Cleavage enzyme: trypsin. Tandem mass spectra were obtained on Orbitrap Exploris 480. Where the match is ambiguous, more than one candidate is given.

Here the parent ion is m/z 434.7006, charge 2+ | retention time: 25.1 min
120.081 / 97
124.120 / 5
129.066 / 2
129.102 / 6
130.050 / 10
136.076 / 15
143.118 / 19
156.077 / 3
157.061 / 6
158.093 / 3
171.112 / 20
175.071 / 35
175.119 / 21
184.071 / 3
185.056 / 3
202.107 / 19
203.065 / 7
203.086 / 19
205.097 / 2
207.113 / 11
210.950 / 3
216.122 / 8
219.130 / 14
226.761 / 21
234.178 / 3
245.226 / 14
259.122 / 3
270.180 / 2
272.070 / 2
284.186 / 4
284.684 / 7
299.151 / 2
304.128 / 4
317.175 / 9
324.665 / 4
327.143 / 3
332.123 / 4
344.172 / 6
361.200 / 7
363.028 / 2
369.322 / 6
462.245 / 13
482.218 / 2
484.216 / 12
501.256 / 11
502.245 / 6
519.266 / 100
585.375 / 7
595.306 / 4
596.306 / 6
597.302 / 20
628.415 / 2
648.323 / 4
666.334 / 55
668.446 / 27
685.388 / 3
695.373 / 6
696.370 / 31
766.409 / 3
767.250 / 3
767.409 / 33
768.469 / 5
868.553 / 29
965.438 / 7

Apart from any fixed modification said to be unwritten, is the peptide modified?
No, none to report.

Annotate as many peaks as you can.
519.27 y4, 120.08 imm(F), 666.33 y5, 175.07 a2, 175.12 y1, 462.25 y3, 501.26 y4-H2O, 203.07 b2, 361.20 y2, 344.17 y2-NH3, 502.25 y4-NH3, 332.12 b3-H2O, 648.32 y5-H2O, 324.67 y5-H2O++, 158.09 y1-NH3, 185.06 b2-H2O, 205.10 int(FG)

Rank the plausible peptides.
DSFGTWR
Chance of being right: 99%
Runners-up: -

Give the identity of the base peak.
The peak at m/z 519.266 belongs to y4, i.e. the last 4 residues (GTWR), charge 1+.